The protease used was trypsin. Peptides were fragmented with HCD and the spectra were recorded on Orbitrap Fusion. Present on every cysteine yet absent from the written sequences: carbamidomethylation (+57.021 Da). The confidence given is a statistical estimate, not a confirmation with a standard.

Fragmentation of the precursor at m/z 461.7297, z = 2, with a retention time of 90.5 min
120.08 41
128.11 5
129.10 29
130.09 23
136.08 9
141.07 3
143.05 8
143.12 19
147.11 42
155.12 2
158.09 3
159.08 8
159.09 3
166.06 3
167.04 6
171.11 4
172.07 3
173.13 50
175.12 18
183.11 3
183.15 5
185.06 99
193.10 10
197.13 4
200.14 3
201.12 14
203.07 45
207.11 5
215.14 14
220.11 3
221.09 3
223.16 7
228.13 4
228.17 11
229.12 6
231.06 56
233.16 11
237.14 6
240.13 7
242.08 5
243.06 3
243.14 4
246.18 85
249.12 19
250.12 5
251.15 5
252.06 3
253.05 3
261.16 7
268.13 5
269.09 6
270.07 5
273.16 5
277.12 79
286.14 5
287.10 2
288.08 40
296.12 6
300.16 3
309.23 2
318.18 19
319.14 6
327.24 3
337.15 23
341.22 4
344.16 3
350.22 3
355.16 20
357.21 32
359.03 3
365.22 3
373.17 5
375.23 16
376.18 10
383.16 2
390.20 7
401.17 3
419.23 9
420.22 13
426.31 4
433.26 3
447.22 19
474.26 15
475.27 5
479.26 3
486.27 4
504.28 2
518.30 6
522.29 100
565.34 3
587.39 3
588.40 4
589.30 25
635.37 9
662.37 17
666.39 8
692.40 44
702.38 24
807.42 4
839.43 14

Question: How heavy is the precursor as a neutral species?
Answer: The m/z less the proton mass (1.00728), all multiplied by 2, is 921.445 Da.

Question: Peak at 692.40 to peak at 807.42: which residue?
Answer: The step is 115.02; aspartate (D) has residue mass 115.03 and matches it.

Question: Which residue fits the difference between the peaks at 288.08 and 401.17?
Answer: The distance between the peaks is 113.09, which fits the residue mass of leucine or isoleucine (L/I), 113.08.

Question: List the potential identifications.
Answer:
* DDGIFEVK (confidence 0.99)

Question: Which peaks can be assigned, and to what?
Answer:
- 120.08: imm F
- 129.10: y1-H2O
- 130.09: y1-NH3
- 147.11: y1
- 203.07: a2
- 228.17: y2-H2O
- 231.06: b2
- 246.18: y2
- 270.07: b3-H2O
- 286.14: internal DGI
- 288.08: b3
- 318.18: internal GIF
- 357.21: y3-H2O
- 373.17: a4
- 375.23: y3
- 376.18: internal FEV
- 383.16: b4-H2O
- 390.20: internal IFE
- 401.17: b4
- 447.22: internal GIFE
- 504.28: y4-H2O
- 522.29: y4
- 635.37: y5
- 692.40: y6
- 807.42: y7

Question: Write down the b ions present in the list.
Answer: b2, b3 and b4.